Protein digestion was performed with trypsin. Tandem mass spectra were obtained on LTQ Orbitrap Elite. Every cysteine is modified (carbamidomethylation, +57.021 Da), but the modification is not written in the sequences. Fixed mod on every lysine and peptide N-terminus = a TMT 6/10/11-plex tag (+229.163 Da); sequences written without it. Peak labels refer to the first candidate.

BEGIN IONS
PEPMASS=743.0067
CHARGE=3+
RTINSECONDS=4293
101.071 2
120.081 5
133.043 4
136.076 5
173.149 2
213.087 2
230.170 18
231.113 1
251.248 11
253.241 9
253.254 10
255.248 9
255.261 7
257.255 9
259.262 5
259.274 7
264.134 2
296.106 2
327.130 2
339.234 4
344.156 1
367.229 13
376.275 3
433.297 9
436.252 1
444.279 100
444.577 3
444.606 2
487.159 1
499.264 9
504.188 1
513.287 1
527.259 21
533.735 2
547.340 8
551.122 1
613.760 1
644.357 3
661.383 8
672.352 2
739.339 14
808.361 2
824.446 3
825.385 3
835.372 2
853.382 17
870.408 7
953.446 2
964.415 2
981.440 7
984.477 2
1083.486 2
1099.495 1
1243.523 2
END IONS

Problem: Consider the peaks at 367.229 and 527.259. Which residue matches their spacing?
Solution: The spacing comes out at 160.030. That corresponds to cysteine (C) with carbamidomethylation, residue mass 160.031.

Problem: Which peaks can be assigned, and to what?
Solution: y1 376.28; y2 433.30; y3 547.34; y4 661.38; y5 824.45; y6 984.48; y7 1099.50; b1 367.23; b2 527.26; b2^2 264.13; b4 739.34; b5 853.38; b6 981.44; y4-NH3 644.36; b5-H2O 835.37; b6-NH3 964.42; b8-NH3^2 613.76; a1 339.23; a2 499.26; a5 825.39; a6 953.45; internal-PDN 327.13; internal-CPDN 487.16; immonium Q 101.07; immonium F 120.08; immonium C(cam) 133.04; immonium Y 136.08; tag ion 230.17

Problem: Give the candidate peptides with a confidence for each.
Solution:
1. HCPDNQFDCYNNGK [0.99]

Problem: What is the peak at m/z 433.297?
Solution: The signal at m/z 433.297 is annotated y2: the last 2 residues (GK), charge 1+.

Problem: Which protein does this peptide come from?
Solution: Very low-density lipoprotein receptor (MGAL_10B034694, A0A8B6H6X5), residues 311 to 324; number of other genes with the same peptide: 1.

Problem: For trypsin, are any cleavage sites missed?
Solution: No site was missed.